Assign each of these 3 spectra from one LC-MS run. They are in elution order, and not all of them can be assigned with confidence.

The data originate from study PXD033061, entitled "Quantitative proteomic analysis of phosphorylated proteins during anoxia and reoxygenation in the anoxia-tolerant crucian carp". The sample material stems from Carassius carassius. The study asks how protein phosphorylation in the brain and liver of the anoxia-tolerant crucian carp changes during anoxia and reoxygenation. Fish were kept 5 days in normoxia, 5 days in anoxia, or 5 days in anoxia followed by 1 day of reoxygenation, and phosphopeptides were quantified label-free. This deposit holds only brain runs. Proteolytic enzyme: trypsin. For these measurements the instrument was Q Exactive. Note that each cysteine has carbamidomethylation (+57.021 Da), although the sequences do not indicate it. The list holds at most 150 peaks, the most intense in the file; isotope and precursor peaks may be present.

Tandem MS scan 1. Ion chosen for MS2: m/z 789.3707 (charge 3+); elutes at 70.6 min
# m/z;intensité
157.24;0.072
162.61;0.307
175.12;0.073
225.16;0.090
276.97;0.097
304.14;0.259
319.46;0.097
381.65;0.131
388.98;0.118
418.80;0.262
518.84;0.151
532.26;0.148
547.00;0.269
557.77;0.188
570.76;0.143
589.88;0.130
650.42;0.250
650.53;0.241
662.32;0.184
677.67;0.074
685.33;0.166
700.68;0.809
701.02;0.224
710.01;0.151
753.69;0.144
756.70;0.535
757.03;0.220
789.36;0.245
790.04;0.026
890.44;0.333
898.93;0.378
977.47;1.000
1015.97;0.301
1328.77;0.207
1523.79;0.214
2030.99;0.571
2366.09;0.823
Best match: APS(ph)PHVVQENLHSEVVEVCR, probable
Chemical formula: C97H157N30O35PS
Monoisotopic mass: 2365.0886 Da
Precursor neutral mass: 2365.090 Da
Order not fixed by the main ion series: A1-S3, P4-H5, V6-L11, E14-V15, V16-C19
Fragment assignments: 175.12 y1, 557.77 y9++, 662.32 y5, 677.67 y17+++, 756.70 precursor-H3PO4+++, 890.44 y7, 898.93 y15++, 977.47 y8, 2030.99 y17, 2366.09 precursor

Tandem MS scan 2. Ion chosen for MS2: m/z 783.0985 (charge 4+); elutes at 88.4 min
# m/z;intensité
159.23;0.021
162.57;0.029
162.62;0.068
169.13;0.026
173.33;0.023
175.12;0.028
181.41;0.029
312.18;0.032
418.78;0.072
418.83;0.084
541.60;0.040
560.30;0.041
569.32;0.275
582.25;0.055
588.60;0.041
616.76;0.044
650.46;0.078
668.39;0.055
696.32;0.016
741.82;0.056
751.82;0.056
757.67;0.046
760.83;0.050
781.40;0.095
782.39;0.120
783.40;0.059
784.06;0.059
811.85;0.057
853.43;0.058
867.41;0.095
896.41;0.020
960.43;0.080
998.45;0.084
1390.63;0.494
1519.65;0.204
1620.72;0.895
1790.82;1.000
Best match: S(ph)PLGTLVCGSSAEGLTETGPHGCPDSGLHR, uncertain; SPLGTLVCGS(ph)SAEGLTETGPHGCPDSGLHR, outside chance; SPLGTLVCGSS(ph)AEGLTETGPHGCPDSGLHR, outside chance
The doubt is over which residue is modified.
Precursor neutral mass: 3128.365 Da
Fragment assignments for the first candidate: 175.12 y1, 312.18 y2, 569.32 y5, 751.82 y14-NH3++, 781.40 y7, 867.41 y16++, 960.43 y18++, 998.45 y9, 1390.63 y13, 1519.65 y14, 1620.72 y15, 1790.82 y17

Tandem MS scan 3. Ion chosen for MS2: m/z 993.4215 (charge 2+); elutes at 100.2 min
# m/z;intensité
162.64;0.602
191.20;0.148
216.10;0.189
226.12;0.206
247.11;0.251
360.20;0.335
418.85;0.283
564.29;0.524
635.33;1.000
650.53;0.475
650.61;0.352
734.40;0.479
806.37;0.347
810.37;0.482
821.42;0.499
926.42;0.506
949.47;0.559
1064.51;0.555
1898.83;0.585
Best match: QYSQTS(ph)FDQSVAGFGQR, uncertain; QYSQT(ph)SFDQSVAGFGQR, uncertain; QYS(ph)QTSFDQSVAGFGQR, outside chance
The doubt is over which residue is modified.
Precursor neutral mass: 1984.828 Da
Fragment assignments for the first candidate: 216.10 SQ internal, 360.20 y3, 564.29 y5, 635.33 y6, 734.40 y7, 821.42 y8, 1064.51 y10